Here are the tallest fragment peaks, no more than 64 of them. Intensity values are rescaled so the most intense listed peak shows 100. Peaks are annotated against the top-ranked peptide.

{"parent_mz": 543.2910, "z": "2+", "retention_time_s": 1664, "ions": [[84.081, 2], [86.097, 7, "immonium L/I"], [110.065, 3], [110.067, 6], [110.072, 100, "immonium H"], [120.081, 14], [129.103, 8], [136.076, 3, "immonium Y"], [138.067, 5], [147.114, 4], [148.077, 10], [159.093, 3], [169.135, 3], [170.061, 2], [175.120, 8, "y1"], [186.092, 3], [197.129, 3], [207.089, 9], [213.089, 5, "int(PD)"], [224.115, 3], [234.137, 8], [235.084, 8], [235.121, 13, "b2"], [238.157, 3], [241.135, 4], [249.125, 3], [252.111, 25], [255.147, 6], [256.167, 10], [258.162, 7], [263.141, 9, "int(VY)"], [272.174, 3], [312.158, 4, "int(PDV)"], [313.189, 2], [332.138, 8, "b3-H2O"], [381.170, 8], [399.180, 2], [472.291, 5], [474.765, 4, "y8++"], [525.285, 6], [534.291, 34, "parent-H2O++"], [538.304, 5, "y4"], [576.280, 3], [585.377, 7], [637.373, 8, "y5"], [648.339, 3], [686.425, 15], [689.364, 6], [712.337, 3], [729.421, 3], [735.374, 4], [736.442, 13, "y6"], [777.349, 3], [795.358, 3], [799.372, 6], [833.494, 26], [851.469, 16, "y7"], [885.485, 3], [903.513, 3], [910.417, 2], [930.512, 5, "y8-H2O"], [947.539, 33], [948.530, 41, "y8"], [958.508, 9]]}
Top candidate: HPDVVYSLR 99%
Theoretical neutral mass: 1084.5665 Da
Share of listed intensity explained: 48%
Observed mass: 1084.567 Da

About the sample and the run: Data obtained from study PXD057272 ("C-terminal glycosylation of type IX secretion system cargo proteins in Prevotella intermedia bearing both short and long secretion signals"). Source species: Prevotella intermedia ATCC 25611 = DSM 20706. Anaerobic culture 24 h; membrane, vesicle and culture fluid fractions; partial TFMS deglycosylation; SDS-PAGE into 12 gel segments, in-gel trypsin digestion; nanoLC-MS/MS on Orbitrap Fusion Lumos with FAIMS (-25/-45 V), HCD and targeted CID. The protease used was trypsin. Instrument of acquisition: Orbitrap Fusion Lumos.